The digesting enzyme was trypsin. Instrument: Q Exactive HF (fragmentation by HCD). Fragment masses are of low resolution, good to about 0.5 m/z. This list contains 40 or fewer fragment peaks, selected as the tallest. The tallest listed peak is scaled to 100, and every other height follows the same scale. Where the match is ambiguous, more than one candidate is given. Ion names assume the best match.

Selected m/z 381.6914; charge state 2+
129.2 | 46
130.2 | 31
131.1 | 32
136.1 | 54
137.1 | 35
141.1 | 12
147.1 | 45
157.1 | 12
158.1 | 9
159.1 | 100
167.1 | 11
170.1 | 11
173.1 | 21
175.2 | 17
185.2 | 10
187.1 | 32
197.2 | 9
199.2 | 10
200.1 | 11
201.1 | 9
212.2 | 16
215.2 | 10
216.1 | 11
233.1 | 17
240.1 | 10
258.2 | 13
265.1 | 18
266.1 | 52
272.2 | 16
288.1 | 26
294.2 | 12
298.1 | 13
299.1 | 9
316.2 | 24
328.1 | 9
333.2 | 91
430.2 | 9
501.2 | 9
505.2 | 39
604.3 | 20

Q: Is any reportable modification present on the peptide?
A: No modifications to list.

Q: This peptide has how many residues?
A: 7 residues.

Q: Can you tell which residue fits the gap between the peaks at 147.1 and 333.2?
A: A gap of 186.1 fits tryptophan (W), residue mass 186.1.

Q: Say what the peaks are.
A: 129.2 [y1-H2O] | 131.1 [a2] | 141.1 [b2-H2O] | 147.1 [y1] | 240.1 [b3-H2O] | 258.2 [b3] | 316.2 [y2-NH3] | 333.2 [y2] | 430.2 [b5] | 505.2 [y4] | 604.3 [y5]

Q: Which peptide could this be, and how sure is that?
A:
#1 GTVGDWK - 0.99

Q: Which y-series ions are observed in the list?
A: y1, y2, y4 and y5.

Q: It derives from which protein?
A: Sulfotransferase 1C2 (SULT1C2, O00338), residues 260 to 266.

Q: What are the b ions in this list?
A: b3 and b5.

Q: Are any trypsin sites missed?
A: None.